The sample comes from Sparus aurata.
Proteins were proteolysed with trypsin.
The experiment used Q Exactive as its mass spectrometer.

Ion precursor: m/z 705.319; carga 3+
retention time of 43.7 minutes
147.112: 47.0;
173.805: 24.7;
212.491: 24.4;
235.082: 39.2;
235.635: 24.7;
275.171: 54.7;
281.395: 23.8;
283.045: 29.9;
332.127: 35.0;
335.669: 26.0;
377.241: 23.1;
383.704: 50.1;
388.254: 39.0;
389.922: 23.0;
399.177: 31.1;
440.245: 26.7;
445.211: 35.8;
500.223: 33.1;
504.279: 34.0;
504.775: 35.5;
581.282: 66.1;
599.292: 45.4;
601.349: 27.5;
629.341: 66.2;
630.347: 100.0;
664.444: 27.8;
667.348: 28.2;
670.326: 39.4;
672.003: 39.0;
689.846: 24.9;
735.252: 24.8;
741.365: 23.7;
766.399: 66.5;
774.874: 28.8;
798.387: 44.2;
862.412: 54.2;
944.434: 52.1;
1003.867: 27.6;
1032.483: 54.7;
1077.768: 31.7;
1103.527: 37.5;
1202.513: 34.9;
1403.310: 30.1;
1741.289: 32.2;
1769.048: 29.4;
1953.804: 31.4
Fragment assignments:
y1: 147.112
y7: 944.434
y9: 1202.513
b3: 399.177
b4: 500.223
b5: 599.292
b6: 670.326
b6++: 335.669
b7: 798.387
b2-NH3: 235.082
b5-H2O: 581.282
Top hit: NHFTVAQNEEFDEDYKK
Probability: 0.99
Explained intensity: 27%
Bonds covered: 8 of 16
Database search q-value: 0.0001
From protein: Sulfotransferase (LOC115584909, A0A671VM62)
Protein positions: 279-295
Species: Sparus aurata
Neutral mass: 2112.935 Da